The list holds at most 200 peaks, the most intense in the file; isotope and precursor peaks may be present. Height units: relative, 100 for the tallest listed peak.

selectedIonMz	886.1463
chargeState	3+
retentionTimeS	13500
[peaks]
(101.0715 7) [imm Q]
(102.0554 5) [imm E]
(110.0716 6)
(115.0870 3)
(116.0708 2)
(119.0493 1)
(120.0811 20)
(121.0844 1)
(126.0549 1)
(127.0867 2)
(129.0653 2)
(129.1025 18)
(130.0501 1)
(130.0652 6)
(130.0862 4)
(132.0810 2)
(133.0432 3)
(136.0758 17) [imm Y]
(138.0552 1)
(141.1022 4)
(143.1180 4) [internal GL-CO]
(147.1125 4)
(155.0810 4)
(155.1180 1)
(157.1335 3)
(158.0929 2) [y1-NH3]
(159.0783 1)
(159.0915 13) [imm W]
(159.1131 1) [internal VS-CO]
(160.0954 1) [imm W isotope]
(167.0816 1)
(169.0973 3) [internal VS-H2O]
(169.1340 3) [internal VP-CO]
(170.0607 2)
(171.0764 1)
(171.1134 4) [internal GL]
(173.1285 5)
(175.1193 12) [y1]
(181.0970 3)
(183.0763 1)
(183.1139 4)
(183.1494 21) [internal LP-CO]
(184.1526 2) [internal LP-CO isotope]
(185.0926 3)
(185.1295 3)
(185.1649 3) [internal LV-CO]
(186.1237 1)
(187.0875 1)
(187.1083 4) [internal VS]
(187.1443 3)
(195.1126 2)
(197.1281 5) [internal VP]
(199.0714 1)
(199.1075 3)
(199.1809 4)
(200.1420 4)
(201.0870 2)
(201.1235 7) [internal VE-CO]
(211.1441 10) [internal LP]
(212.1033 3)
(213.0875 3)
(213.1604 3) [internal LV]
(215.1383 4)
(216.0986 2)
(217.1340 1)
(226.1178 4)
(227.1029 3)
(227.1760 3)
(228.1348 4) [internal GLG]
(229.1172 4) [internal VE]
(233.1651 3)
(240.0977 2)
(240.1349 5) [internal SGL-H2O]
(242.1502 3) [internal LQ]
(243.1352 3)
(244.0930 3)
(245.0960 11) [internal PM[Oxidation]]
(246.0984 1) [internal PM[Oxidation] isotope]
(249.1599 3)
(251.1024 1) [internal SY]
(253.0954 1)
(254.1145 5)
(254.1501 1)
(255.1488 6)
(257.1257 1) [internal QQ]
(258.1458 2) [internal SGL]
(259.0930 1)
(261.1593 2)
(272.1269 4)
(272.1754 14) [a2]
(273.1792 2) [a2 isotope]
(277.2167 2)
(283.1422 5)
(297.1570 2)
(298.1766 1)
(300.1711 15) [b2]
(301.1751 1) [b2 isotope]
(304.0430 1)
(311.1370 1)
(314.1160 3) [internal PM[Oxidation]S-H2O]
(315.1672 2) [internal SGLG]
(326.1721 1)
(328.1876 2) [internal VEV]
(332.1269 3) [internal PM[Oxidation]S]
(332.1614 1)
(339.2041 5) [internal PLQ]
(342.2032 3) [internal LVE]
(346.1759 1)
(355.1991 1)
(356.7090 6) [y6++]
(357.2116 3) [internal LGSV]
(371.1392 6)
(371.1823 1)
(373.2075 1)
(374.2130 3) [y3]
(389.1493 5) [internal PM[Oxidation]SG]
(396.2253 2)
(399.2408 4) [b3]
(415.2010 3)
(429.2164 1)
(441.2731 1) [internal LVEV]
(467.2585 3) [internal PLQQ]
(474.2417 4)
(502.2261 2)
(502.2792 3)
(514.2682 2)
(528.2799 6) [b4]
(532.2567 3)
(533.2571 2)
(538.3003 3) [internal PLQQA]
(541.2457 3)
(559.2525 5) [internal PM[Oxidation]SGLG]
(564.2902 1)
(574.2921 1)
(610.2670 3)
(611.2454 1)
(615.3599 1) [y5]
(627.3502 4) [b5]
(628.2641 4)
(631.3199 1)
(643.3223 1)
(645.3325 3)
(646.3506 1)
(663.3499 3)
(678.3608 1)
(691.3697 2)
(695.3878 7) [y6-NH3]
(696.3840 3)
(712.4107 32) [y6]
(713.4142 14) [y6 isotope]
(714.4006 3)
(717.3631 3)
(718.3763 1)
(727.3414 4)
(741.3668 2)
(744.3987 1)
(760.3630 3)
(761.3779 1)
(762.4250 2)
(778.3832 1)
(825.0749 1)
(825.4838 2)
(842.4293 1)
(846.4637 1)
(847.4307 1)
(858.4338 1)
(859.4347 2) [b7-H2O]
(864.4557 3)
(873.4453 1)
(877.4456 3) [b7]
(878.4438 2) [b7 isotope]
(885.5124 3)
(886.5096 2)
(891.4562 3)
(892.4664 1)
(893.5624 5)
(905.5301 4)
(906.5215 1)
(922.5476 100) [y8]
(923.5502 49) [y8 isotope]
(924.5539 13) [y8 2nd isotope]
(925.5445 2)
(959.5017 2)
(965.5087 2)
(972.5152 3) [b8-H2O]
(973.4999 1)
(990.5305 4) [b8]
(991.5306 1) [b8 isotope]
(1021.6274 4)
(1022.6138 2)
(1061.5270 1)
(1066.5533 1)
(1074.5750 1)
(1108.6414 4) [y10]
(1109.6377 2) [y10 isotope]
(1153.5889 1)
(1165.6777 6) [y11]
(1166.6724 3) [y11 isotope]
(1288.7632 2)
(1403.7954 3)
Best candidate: WLVEVSYLPM[Oxidation]SGLGSVPIPLQQAR
Match confidence: 99%
Modified residues: oxidation on M10; Theoretical neutral mass: 2655.4094 Da; Error: +2.9 ppm; Bonds covered: 13 of 23; Protein's organism: Homo sapiens; Observed mass: 2655.417 Da; Order not shown by the fragments: W1-L2, S6-Y7, P9-L13, S15-V16, P17-I18, L20-Q21, Q22-A23
Apparently also in the isolation window: QWQDFTTSVENLFR (2+), giving 678.3608 y5, 864.4557 y7, 965.5087 y8, 1066.5533 y9

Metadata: This sample is of Homo sapiens origin. Sample details: material: peripheral blood mononuclear cells; treatment: inflammatory stimulation plus dexamethasone; extract: nuclear proteins; method: Q Exactive LC-MS/MS. For digestion, trypsin was used. Ions fragmented via HCD.